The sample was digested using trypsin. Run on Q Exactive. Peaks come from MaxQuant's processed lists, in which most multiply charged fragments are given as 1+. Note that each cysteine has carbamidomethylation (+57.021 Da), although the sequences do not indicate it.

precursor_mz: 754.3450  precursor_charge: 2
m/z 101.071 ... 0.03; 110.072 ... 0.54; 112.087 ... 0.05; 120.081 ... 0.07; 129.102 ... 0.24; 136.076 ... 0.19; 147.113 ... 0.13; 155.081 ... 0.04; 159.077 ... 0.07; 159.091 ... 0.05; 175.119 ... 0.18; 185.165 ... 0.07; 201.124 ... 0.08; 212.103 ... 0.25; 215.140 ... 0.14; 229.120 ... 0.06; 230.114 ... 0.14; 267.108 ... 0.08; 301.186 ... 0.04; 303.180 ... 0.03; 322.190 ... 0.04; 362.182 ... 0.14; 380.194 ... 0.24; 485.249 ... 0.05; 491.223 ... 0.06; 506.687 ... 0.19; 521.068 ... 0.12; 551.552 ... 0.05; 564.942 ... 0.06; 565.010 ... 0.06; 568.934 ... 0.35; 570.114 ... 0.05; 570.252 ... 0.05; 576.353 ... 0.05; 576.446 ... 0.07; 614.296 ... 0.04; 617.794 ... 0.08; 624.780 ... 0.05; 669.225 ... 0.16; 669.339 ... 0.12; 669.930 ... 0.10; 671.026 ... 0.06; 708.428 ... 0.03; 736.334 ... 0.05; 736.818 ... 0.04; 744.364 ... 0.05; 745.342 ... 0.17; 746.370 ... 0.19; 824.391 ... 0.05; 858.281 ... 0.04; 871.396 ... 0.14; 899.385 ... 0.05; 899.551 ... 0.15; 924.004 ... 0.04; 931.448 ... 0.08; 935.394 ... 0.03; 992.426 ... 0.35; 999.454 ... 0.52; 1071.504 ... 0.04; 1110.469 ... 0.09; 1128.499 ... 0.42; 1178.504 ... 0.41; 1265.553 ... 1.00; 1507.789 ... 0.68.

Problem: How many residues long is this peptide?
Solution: A total of 11 residues.

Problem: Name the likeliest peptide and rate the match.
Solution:
  EIHEQEQEYFR, 0.99

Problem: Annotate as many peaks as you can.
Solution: 1265.553 -> y9 | 110.072 -> Imm-H | 999.454 -> y7 | 1128.499 -> y8 | 380.194 -> b3 | 136.076 -> Imm-Y | 175.119 -> y1 | 745.342 -> precursor-H2O^2 | 215.140 -> a2 | 871.396 -> y6 | 362.182 -> b3-H2O | 267.108 -> internal HE | 120.081 -> Imm-F | 491.223 -> b4-H2O | 112.087 -> Imm-R-NH3 | 485.249 -> y3 | 322.190 -> y2 | 614.296 -> y4 | 101.071 -> Imm-Q

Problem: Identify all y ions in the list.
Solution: y1, y2, y3, y4, y6, y7, y8 and y9.